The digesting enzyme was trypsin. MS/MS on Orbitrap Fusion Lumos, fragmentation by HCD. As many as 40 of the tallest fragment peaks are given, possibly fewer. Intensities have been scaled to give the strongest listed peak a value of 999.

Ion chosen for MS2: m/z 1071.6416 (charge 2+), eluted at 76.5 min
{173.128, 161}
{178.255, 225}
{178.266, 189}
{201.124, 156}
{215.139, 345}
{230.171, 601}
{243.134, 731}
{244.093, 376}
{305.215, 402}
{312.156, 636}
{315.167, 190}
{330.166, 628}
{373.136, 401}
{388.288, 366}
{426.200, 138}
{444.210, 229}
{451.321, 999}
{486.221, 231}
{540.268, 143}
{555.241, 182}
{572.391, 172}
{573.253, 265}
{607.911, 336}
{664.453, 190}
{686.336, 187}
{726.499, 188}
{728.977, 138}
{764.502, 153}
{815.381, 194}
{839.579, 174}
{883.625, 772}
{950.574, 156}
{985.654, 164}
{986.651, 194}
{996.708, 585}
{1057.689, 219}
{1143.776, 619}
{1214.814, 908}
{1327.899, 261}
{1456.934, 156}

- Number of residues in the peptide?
  Peptide length = 13 residues.

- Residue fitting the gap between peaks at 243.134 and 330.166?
  They sit 87.032 apart, and that matches serine (S) (residue mass 87.032).

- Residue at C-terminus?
  Lysine (K).

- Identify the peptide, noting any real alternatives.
  IESLNEEIAFLK[TMTpro]K[TMTpro]
Certainty: secure

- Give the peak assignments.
  173.128 internal-SL-CO; 201.124 internal-SL; 215.139 a2; 243.134 b2; 244.093 internal-NE; 305.215 intact tag; 312.156 b3-H2O; 315.167 internal-SLN; 330.166 b3; 373.136 internal-NEE; 444.210 internal-ESLN; 451.321 y1; 486.221 internal-LNEE; 540.268 b5-NH3; 664.453 y6^2; 686.336 b6; 728.977 y7^2; 764.502 internal-AFLK[TMTpro]; 815.381 b7; 883.625 y2; 950.574 y11^2; 996.708 y3; 1143.776 y4; 1214.814 y5; 1327.899 y6; 1456.934 y7

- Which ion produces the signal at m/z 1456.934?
  For m/z 1456.934, the assignment is y7: the last 7 residues (EIAFLKK), charge 1+.